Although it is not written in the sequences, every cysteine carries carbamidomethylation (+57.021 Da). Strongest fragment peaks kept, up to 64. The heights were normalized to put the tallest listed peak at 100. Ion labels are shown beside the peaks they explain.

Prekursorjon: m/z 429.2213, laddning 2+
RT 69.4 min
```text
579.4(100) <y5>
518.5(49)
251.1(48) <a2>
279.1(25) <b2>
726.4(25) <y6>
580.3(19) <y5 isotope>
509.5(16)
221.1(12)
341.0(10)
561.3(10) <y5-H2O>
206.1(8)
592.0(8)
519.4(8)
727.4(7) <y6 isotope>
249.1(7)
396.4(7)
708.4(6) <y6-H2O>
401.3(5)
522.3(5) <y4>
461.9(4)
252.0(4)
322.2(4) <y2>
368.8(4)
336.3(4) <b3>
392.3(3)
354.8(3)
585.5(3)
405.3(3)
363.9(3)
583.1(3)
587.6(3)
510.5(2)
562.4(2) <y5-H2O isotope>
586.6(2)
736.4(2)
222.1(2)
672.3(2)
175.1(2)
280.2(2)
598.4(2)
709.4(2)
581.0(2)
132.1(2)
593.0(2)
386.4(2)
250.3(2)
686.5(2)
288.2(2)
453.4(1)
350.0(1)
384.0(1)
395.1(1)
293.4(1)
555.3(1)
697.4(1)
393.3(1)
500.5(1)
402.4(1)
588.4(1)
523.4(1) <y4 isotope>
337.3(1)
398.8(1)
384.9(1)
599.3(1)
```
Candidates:
1) MFGTVFR, probability 0.95
Modifications: none | Matched intensity: 55% | Backbone bonds with an ion: 4 of 6 | Organism: Mesomycoplasma hyopneumoniae | Order not fixed by the main ion series: T4-V5, F6-R7

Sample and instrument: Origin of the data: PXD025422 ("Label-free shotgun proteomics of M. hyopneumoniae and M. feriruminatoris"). Species in the dataset: Mesomycoplasma hyopneumoniae 232 and Mycoplasma feriruminatoris. Sample conditions: strain: 232; material: cells; medium: Hayflick medium without glucose with 0.5% sodium pyruvate; time: 48 h growth. enzyme=trypsin. Measured on LTQ Orbitrap Velos (CID). Fragment tolerance: 0.5 m/z.